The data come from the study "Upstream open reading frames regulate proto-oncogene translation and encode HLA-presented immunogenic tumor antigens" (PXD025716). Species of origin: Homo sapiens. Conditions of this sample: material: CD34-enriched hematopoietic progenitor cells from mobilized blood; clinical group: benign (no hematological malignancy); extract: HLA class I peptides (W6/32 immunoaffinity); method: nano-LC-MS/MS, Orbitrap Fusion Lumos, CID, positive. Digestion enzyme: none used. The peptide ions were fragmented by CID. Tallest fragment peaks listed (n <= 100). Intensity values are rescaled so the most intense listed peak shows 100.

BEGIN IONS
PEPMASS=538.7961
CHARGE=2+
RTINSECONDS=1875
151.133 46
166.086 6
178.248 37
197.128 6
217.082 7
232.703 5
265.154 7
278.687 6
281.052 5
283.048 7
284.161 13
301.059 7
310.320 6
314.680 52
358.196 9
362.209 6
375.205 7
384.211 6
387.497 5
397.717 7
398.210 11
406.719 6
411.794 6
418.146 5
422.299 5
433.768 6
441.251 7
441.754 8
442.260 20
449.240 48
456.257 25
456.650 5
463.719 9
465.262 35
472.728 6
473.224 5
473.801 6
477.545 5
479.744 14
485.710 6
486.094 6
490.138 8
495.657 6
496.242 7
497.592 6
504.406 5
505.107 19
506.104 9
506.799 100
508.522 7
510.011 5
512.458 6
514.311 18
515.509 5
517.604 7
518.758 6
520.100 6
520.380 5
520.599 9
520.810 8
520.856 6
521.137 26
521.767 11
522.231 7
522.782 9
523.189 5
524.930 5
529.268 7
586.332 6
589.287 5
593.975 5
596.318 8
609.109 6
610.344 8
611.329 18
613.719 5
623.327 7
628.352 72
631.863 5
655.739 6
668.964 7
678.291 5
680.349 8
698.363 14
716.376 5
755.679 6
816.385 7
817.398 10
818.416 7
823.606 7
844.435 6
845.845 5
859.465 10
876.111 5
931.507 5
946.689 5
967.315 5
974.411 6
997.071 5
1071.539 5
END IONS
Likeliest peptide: RRLSDSPVF
Estimated confidence: highly likely, 95%
Theoretical neutral mass: 1075.5774 Da
Backbone bonds with an ion: 4 of 8
From protein: mRNA decay activator protein ZFP36L2 (ZFP36L2, P47974)
Position in protein: 435-443
Organism: Homo sapiens
Observed mass: 1075.578 Da
Stretches of unproven order: R1-D5
Ion assignments:
b5: 628.35
b5++: 314.68
y4: 449.24
b8++: 456.26
b5-NH3: 611.33
b6-NH3: 698.36
int. SPV: 284.16
b7-NH3++: 398.21
b6++: 358.20
b5-H2O: 610.34
b7-H2O++: 397.72
y2: 265.15
b7++: 406.72
y3: 362.21
y1: 166.09